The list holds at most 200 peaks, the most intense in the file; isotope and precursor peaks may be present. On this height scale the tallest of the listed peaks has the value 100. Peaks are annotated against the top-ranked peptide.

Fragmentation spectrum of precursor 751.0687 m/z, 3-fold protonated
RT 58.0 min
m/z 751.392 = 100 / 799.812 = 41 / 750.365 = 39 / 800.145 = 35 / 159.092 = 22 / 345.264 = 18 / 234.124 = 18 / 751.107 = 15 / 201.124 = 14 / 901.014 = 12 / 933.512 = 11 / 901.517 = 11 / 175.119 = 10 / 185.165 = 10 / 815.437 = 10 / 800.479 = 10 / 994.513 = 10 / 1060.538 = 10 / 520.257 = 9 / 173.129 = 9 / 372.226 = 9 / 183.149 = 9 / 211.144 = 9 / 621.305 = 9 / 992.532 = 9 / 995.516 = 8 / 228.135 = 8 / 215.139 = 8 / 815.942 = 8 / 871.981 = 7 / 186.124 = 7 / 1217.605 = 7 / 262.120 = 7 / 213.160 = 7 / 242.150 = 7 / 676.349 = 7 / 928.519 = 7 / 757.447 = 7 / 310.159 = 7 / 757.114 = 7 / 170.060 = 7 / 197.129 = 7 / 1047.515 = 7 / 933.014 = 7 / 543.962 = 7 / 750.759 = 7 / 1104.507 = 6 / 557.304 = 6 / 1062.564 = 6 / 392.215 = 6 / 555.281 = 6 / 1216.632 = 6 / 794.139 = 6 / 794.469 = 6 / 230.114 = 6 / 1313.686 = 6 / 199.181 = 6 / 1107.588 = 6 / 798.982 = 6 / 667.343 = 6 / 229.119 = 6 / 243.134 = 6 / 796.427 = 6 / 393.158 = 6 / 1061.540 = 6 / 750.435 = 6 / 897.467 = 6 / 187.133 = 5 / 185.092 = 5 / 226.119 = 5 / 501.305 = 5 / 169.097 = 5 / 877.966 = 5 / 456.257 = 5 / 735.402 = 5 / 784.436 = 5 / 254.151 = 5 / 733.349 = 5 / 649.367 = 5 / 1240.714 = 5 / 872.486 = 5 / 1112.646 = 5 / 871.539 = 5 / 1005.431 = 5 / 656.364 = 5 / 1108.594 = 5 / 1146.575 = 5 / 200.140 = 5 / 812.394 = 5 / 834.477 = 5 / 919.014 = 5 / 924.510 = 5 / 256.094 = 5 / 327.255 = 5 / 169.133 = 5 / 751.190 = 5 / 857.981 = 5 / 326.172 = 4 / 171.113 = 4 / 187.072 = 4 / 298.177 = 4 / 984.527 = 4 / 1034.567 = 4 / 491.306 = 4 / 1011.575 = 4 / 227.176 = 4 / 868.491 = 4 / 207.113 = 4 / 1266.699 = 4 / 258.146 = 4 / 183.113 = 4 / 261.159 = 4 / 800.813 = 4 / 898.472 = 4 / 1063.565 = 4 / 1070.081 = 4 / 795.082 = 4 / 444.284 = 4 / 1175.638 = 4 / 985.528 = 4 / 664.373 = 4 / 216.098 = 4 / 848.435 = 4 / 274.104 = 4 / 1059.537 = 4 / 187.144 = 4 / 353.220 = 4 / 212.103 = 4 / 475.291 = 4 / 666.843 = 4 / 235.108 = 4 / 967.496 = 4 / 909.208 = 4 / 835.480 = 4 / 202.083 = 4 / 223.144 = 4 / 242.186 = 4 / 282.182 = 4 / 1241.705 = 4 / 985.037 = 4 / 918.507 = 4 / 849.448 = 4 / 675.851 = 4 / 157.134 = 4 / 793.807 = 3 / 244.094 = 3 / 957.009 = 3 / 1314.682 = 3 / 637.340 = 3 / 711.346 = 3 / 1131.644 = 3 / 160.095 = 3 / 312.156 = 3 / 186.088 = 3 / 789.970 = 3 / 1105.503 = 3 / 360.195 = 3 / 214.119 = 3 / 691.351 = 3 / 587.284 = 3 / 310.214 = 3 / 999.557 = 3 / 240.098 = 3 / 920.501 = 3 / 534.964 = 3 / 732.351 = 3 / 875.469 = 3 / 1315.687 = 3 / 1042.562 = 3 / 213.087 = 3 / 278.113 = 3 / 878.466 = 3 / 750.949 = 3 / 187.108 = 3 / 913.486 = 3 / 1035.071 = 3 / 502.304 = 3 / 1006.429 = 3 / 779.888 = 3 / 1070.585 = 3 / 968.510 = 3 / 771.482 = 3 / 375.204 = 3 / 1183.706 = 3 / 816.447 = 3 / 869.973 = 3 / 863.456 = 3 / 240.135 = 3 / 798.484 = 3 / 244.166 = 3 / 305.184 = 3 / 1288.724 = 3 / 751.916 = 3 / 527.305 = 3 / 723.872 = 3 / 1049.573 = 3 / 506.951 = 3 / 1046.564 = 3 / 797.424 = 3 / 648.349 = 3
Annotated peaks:
175.119 y1
212.103 y3++
520.257 y4
621.305 y5
848.435 y7
933.014 y16++
187.072 b2
274.104 b3
999.557 b9
1112.646 b10
1183.706 b11
1240.714 b12
456.257 y4-CH4SO
557.304 y5-CH4SO
784.436 y7-CH4SO
691.351 y12-H2O++
875.469 y15-H2O++
901.014 y16-CH4SO++
924.510 y16-NH3++
256.094 b3-H2O
834.477 b8-H2O
957.009 b18-NH3++
835.480 b8-H2O isotope
901.517 y16-CH4SO++ isotope
933.512 y16++ isotope
Proposed peptide: GESIPIRVFLAGYNLTPTM[Oxidation]R (good, 90%)
Matched intensity: 12%
Bonds covered: 12 of 19
Protein's organism: Drosophila melanogaster
Measured neutral mass: 2250.184 Da
Stretches of unproven order: G1-E2, P5-F9, N14-L15, T18-M19

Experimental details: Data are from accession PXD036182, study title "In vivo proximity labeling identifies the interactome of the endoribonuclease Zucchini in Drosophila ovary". This one is from Drosophila melanogaster. Conditions of this sample: material: ovary; genotype: transgenic Zucchini-TurboID; treatment: bait: Zucchini-TurboID; extract: streptavidin-enriched biotinylated peptides. Protein digestion was performed with trypsin. MS2 spectra: HCD, acquired on Orbitrap Eclipse.